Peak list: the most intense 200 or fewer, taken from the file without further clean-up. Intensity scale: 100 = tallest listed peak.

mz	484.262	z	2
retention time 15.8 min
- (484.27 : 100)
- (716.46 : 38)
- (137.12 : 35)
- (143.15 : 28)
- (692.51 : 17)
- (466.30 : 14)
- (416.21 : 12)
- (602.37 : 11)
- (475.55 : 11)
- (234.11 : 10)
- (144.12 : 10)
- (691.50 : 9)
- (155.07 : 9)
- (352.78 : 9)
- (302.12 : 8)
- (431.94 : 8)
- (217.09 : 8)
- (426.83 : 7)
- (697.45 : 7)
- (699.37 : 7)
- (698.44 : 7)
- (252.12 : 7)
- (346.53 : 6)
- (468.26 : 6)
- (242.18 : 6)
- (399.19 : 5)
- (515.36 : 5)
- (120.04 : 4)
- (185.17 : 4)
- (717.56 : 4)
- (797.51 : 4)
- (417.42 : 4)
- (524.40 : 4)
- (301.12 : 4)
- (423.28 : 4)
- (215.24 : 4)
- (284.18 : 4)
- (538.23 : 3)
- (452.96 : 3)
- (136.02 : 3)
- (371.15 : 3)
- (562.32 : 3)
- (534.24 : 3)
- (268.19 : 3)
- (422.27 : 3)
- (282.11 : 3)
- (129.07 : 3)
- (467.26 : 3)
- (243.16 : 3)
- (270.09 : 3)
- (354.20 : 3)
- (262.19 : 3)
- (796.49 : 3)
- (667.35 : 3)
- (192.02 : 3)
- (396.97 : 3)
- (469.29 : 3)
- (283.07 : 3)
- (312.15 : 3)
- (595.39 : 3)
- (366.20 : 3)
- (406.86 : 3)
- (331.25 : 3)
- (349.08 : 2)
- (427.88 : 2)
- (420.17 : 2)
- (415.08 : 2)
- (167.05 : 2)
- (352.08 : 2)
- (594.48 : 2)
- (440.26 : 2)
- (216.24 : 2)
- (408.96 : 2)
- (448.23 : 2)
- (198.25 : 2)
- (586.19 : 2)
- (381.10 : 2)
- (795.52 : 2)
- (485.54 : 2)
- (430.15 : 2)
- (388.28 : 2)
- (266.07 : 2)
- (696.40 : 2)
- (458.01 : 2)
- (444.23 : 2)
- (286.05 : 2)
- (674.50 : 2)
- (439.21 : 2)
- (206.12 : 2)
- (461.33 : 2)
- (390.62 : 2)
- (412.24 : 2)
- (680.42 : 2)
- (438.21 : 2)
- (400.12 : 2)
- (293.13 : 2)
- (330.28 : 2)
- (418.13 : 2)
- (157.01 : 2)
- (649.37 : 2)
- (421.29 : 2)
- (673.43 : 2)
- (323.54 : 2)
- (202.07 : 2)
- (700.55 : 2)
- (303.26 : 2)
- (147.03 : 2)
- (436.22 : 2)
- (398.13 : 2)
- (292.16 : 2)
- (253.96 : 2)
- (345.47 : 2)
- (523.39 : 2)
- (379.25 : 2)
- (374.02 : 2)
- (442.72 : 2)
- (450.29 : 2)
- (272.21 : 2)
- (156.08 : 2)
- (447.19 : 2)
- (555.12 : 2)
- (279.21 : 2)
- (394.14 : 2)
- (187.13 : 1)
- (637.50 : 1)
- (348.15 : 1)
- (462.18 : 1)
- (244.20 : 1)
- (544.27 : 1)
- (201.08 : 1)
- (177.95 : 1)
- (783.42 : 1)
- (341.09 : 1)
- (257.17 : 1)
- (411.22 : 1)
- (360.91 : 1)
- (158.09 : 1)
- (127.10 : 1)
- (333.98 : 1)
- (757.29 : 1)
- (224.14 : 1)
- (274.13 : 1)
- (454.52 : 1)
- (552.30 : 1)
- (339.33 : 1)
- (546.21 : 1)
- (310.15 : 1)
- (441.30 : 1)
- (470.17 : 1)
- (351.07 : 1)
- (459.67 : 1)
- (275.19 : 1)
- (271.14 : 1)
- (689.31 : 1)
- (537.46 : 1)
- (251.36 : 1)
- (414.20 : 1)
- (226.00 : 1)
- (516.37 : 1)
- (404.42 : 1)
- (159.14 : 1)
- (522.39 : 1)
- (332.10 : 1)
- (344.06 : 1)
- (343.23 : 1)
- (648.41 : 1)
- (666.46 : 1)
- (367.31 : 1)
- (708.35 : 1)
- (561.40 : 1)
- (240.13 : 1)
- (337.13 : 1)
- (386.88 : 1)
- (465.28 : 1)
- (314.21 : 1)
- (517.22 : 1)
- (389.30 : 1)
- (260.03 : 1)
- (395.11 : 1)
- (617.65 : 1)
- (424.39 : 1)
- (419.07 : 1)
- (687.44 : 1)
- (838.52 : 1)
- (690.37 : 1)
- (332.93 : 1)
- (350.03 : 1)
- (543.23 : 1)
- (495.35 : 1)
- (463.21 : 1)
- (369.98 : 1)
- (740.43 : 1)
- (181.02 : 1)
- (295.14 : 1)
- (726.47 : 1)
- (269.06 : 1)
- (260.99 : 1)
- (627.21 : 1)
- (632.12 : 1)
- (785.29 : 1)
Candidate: DK[+8.0142]NSVNFK[+8.0142] 99%
Chemical formula: C29[13C]12H66N8[15N]4O14
Calculated monoisotopic mass: 966.5105 Da
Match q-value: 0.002
Source protein: X-ray repair cross-complementing protein 6 (XRCC6, P12956)
Position in protein: 93-100
Taxon: Homo sapiens
Measured neutral mass: 966.509 Da
Residues whose order the peaks leave open: none
Annotated peaks:
y6	716.46
y1-18	137.12
y3	416.21
y5	602.37
b2-18	234.11
y1	155.07
y2	302.12
y7^2	426.83
y6-17	699.37
b2	252.12
y3-17	399.19
y4	515.36
F immonium	120.04
y6 13C	717.56
y2-18	284.18
b5-18	534.24
b3	366.20
y3-17 13C	400.12
y6-17 13C	700.55
b3-18	348.15
a2	224.14
b5	552.30
y4 13C	516.37

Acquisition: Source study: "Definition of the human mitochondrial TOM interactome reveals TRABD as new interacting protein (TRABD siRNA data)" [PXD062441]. Sample organism: Homo sapiens. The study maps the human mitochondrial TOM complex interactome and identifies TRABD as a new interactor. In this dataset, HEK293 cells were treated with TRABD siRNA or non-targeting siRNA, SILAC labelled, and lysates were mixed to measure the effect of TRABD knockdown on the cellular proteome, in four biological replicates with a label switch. The sample: strain: HEK293 Flp-In T-REx; material: whole cell lysate; medium: SILAC DMEM high glucose with 10% dialyzed FBS; time: 72 h after siRNA transfection; silac mix: TRABD siRNA versus non-targeting siRNA. Protease used: trypsin. These are HCD spectra acquired on Orbitrap Ascend. The fragment scans are low resolution (about ±0.5 m/z).